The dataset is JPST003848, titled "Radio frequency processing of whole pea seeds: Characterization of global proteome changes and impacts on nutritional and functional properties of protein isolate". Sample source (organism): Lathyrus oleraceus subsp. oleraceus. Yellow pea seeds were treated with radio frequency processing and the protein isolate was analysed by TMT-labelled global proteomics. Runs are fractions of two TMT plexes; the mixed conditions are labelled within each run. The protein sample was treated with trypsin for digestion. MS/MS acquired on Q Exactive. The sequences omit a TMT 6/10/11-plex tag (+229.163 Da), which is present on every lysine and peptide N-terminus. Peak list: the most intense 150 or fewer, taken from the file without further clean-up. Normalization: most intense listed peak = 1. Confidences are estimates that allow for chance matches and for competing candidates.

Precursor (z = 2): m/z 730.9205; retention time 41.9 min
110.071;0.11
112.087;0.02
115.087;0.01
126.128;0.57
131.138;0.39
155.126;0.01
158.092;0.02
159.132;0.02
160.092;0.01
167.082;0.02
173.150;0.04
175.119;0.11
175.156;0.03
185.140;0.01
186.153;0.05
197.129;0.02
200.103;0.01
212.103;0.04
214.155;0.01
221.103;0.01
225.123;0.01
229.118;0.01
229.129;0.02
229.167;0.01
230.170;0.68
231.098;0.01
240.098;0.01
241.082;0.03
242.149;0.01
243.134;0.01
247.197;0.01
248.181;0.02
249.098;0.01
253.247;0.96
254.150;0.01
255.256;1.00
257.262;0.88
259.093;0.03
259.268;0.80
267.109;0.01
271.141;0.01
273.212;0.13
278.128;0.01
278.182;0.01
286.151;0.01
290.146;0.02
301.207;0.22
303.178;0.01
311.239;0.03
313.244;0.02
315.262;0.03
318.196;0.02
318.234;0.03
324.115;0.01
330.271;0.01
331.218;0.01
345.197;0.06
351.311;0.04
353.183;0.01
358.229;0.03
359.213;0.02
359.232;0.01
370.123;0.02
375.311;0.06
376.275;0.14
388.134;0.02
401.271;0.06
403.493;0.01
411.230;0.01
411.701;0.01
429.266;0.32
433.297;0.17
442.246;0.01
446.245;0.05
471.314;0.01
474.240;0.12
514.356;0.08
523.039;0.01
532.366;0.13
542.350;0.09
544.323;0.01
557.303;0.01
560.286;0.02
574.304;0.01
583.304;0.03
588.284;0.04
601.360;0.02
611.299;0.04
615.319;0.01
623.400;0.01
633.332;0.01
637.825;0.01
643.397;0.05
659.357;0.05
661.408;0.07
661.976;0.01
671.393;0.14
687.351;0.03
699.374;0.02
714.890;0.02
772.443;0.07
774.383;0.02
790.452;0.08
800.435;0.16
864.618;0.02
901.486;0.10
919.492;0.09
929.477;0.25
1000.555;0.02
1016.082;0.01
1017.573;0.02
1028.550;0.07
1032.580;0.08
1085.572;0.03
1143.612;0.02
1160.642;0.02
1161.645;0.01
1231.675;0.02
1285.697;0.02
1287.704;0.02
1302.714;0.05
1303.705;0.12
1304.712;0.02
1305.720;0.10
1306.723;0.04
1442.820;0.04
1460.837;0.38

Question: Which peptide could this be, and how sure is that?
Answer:
- AQIEEEVGK, near certain, 99%

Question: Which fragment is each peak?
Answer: 376.275 y1; 433.297 y2; 532.366 y3; 661.408 y4; 790.452 y5; 919.492 y6; 1032.580 y7; 1160.642 y8; 301.207 b1; 429.266 b2; 542.350 b3; 671.393 b4; 800.435 b5; 929.477 b6; 1028.550 b7; 1085.572 b8; 643.397 y4-H2O; 772.443 y5-H2O; 901.486 y6-H2O; 1143.612 y8-NH3; 273.212 a1; 401.271 a2; 514.356 a3; 1000.555 a7; 1460.837 prec; 370.123 EEE-H2O internal; 388.134 EEE internal; 230.170 tag ion; 126.128 tag reporter; 131.138 tag reporter; 1161.645 y8 M+1

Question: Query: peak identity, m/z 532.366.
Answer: Assignment for m/z 532.366: y3, i.e. the last 3 residues (VGK), charge 1+.

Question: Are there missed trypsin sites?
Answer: No site was missed.

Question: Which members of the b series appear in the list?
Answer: b1, b2, b3, b4, b5, b6, b7 and b8.